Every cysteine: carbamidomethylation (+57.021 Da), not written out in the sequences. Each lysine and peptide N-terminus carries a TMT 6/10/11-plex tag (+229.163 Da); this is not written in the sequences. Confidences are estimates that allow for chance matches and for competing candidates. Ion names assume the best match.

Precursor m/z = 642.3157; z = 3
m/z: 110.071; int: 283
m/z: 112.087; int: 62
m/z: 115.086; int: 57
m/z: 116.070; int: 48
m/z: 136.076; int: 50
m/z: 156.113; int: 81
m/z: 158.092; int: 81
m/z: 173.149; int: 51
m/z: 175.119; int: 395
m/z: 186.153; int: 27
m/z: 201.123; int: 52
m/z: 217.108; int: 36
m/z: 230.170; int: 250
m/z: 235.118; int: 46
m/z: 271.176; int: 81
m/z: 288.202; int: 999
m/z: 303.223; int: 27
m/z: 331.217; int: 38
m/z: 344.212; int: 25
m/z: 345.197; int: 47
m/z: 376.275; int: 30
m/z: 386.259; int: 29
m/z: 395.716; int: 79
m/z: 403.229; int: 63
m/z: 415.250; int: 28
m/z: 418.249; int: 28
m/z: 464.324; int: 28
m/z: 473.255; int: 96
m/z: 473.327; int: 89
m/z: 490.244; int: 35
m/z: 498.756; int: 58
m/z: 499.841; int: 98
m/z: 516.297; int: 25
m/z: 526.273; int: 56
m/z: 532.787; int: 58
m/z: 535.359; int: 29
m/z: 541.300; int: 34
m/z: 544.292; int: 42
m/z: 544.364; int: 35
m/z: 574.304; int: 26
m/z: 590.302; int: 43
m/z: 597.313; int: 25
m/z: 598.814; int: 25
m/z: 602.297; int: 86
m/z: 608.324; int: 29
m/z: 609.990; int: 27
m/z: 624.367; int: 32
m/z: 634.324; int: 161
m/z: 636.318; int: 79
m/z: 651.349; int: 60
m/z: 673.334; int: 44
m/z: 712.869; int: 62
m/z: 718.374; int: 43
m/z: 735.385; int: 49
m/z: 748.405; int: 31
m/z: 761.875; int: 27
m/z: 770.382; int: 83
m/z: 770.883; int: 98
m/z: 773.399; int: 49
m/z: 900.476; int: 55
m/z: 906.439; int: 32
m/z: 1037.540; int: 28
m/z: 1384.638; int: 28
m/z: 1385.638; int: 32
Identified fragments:
immonium H 110.071
immonium R-17 112.087
y1-17 158.092
y1 175.119
internal LS 201.123
cleaved tag 230.170
y2-17 271.176
y2 288.202
a1 303.223
b1 331.217
b5^2 395.716
y3 403.229
b2 418.249
b7-98^2 498.756
b9-98^2 598.814
b4 634.324
prec-18^3 636.318
b11-98^2 712.869
y6 718.374
b12-98^2 770.382
b12-98^2 iso1 770.883
b5-17 773.399
y8-98 900.476
y9-98 1037.540
Best hit: TSTDRHS(ph)LSLDDIR (99%)
Modified residues: phosphorylation on S7 | Molecular formula: C73[13C]4H131N23[15N]O31P | Monoisotopic mass: 1923.9254 Da | Error: -0.1 ppm | Bond coverage: 8 of 13 | Source protein: FERM domain-containing protein 6 (FRMD6, Q96NE9) | Residues: 536-549 | Protein's organism: Homo sapiens | Observed mass: 1923.925 Da | Order not shown by the fragments: T3-D4, H6-L8, S9-D11

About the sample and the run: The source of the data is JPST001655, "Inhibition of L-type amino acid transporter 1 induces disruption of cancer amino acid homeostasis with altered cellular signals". In terms of species, the sample is from Homo sapiens. Recorded for this sample: material: biliary tract cancer cells; strain: KKU-100; time: 15 min; extract: Fe(III)-IMAC phosphopeptide enrichment. Proteins were cut into peptides with trypsin. Note that the instrument was Q Exactive.